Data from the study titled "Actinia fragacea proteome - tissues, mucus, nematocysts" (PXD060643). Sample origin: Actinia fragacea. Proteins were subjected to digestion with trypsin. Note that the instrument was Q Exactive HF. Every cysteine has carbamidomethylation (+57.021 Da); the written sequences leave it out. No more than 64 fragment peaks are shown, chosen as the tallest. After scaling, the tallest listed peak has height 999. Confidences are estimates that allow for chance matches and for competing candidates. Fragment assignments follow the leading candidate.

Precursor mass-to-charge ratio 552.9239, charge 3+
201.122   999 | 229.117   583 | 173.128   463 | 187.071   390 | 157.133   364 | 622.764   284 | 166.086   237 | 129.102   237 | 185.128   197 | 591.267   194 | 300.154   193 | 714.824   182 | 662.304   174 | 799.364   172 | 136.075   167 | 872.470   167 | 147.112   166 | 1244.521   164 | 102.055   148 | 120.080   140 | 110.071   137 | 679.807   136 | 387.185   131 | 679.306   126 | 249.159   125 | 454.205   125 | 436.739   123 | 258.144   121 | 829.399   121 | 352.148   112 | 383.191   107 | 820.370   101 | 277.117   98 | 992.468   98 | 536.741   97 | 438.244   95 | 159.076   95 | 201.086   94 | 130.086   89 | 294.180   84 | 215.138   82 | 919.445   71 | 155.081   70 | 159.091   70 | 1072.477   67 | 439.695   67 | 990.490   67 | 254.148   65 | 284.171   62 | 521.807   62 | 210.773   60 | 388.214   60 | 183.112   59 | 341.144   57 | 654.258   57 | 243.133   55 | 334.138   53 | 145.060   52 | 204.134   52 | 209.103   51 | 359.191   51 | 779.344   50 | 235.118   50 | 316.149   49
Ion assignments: y1 +K = 147.112, y2 +F = 294.180, y3 +C = 454.205, y4 +H = 591.267, y5 +A = 662.304, y6 +H = 799.364, y8 +SW = 1072.477, y8++ = 536.741, y10 +GD = 1244.521, y10++ = 622.764, y11++ +I = 679.306, y12++ +A = 714.824, y13++ +E = 779.344, b2 +VE = 229.117, b3 +A = 300.154, y1-H2O = 129.102, y1-NH3 = 130.086, a2 = 201.122, internal AI-CO = 157.133, internal AI = 185.128, internal EA = 201.086, internal HA = 209.103, imm E = 102.055, imm H = 110.071, imm F = 120.080, imm W = 159.091, y11++ iso1 = 679.807
Possible sequences:
1. VEAIGDSWHAHCFK: very high, 99%
Modified residues: only the fixed ones; Molecular formula: C74H105N21O21S; Cleavages seen: 11 of 13; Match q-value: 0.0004; From protein: PDZ and LIM domain protein 5-like isoform X2 (LOC116308055, A0A6P8J3P7); Protein positions: 545-558; Termini: one end was not made by the enzyme; Order taken from the database: G5-D6, S7-W8